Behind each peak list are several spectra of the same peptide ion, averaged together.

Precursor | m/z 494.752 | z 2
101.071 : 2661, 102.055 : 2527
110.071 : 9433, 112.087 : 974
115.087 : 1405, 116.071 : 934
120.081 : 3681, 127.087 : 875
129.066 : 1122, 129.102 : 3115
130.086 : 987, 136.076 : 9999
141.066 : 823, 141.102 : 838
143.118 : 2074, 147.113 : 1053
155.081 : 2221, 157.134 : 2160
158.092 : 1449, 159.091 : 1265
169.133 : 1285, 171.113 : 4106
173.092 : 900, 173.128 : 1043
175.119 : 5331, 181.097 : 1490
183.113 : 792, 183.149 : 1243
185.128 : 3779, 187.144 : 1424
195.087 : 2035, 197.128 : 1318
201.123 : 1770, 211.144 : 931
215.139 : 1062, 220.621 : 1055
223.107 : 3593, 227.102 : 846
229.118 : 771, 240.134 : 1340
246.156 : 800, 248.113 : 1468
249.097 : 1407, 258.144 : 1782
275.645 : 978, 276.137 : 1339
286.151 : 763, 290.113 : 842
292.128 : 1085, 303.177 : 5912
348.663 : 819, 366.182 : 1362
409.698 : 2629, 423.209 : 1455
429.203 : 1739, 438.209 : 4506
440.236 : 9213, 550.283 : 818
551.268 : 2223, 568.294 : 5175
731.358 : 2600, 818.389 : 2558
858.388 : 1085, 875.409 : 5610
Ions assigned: 101.07 [imm(Q)], 110.07 [imm(H)], 112.09 [imm(R-NH3)], 129.07 [int(GA)], 136.08 [imm(Y)], 143.12 [a2], 158.09 [y1-NH3], 171.11 [b2], 175.12 [y1], 195.09 [int(HG)], 220.62 [y4++], 240.13 [b3-H2O], 246.16 [y2], 258.14 [b3], 276.14 [y5-NH3++], 286.15 [y3-NH3], 292.13 [int(YQ)], 303.18 [y3], 366.18 [y6++], 409.70 [y7++], 423.21 [y4-NH3], 429.20 [y8-H2O++], 438.21 [y8++], 440.24 [y4], 551.27 [y5-NH3], 568.29 [y5], 731.36 [y6], 818.39 [y7], 858.39 [y8-NH3], 875.41 [y8]
First choice: LGSYQHGAR
Estimated confidence: 99%
Lower-ranked matches: nothing close
Mods: none; Elemental formula: C42H65N15O13; Share of listed intensity explained: 65%; Taxon: Escherichia coli; Residues whose order the peaks leave open: none

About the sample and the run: Organism of origin: Escherichia coli. Ions fragmented via HCD.